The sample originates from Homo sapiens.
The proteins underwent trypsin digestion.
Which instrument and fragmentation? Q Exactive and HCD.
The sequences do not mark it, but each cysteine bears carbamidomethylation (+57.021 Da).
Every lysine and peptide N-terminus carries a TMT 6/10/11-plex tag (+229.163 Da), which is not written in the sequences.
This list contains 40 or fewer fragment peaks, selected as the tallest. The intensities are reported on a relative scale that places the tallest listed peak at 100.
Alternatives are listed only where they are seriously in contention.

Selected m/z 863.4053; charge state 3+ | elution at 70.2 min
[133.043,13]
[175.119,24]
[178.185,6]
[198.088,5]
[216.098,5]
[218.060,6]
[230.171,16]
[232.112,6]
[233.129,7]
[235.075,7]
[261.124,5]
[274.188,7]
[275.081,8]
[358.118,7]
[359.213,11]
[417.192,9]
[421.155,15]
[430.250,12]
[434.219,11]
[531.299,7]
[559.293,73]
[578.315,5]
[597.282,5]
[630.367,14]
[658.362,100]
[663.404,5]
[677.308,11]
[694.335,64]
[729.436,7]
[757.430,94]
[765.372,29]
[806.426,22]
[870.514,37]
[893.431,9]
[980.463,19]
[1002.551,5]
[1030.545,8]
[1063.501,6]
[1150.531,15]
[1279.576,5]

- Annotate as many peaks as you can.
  {"133.043": "imm C(cam)", "175.119": "y1", "198.088": "int SQ-H2O", "216.098": "int SQ", "218.060": "int CG", "230.171": "intact tag", "233.129": "int PY-CO", "235.075": "int SM(ox)", "261.124": "int PY", "274.188": "y2", "275.081": "int CGG", "359.213": "b1", "417.192": "y3-NH3", "421.155": "int PYC", "430.250": "b2", "434.219": "y3", "531.299": "a3", "559.293": "b3", "597.282": "y4", "630.367": "a4", "658.362": "b4", "677.308": "y5-NH3", "694.335": "y5", "729.436": "a5", "757.430": "b5", "765.372": "y6", "870.514": "b6", "893.431": "y7", "980.463": "y8", "1002.551": "a7", "1030.545": "b7", "1063.501": "y9-CH4SO", "1150.531": "y10-CH4SO", "1279.576": "y11-CH4SO"}

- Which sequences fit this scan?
  EAEVVLCGGTESM(ox)SQAPYCVR
Probability correct: 0.99

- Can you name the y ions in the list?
  y1, y2, y3, y4, y5, y6, y7 and y8.